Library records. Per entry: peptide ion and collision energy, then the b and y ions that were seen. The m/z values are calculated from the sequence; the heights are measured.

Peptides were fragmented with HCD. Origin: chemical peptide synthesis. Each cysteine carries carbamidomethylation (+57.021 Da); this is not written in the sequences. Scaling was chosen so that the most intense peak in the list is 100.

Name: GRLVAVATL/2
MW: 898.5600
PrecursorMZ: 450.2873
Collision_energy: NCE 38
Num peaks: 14
132.102 47 y1
214.130 11 b2
233.150 45 y2
249.163 1 b5²⁺
298.698 1 b6²⁺
304.187 1 y3
327.214 6 b3
384.740 1 b8²⁺
426.282 16 b4
497.319 100 b5
573.361 1 y6
596.388 90 b6
667.425 59 b7
768.473 7 b8

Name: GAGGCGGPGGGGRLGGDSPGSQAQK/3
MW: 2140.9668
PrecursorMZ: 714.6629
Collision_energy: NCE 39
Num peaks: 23
129.066 38 b2
147.113 41 y1
186.087 28 b3
243.109 48 b4
275.171 37 y2
346.208 64 y3
358.190 8 y7²⁺
403.139 9 b5
474.267 10 y4
517.182 7 b7
561.299 18 y5
618.321 14 y6
707.855 16 y15²⁺
715.373 67 y7
736.366 36 y16²⁺
764.877 65 y17²⁺
802.405 47 y8
813.403 100 y18²⁺
841.914 64 y19²⁺
870.425 76 y20²⁺
950.440 13 y21²⁺
1007.461 11 y23²⁺
1031.475 8 y11

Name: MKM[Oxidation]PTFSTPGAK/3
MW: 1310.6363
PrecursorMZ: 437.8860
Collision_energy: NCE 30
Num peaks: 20
147.113 15 y1
186.616 12 y4²⁺
218.150 8 y2
237.140 1 y5²⁺
260.143 7 b2
275.171 15 y3
303.143 3 b5²⁺
372.224 100 y4
407.178 6 b3
453.240 3 y9²⁺
473.272 14 y5
526.758 1 y10²⁺
560.304 43 y6
590.805 5 y11²⁺
605.279 8 b5
707.372 26 y7
752.347 1 b6
808.420 1 y8
839.379 1 b7
905.473 13 y9

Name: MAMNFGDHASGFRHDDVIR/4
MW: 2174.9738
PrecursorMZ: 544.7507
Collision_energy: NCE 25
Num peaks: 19
175.119 2 y1
203.085 16 b2
334.125 2 b3
387.271 1 y3
424.886 2 y11³⁺
470.573 4 y12³⁺
527.922 9 y14³⁺
529.281 2 y8²⁺
576.945 13 y15³⁺
601.307 5 y10²⁺
614.959 40 y16³⁺
636.826 7 y11²⁺
658.639 100 y17³⁺
682.318 87 y18³⁺
705.355 4 y12²⁺
762.869 4 y13²⁺
791.379 13 y14²⁺
864.914 7 y15²⁺
921.935 6 y16²⁺

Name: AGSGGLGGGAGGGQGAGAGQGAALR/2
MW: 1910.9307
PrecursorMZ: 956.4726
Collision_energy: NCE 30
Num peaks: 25
175.119 38 y1
288.203 21 y2
330.141 9 b5
359.240 34 y3
430.277 8 y4
443.225 8 b6
487.299 36 y5
615.357 8 y6
672.379 63 y7
685.326 8 b10
735.364 8 y19²⁺
743.416 21 y8
791.906 7 y20²⁺
800.437 81 y9
871.474 29 y10
928.496 100 y11
984.449 8 b14
1056.554 24 y12
1113.576 35 y13
1170.597 34 y14
1227.619 91 y15
1298.656 36 y16
1355.677 31 y17
1412.699 26 y18
1469.720 72 y19

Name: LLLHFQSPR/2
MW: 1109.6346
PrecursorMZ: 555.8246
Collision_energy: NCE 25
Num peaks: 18
175.119 2 y1
227.175 39 b2
272.172 5 y2
340.259 5 b3
359.204 11 y3
386.198 84 y6²⁺
442.741 100 y7²⁺
477.318 18 b4
487.262 20 y4
499.283 27 y8²⁺
624.387 8 b5
634.331 54 y5
752.445 6 b6
771.390 41 y6
839.477 3 b7
884.474 27 y7
936.530 1 b8
997.558 1 y8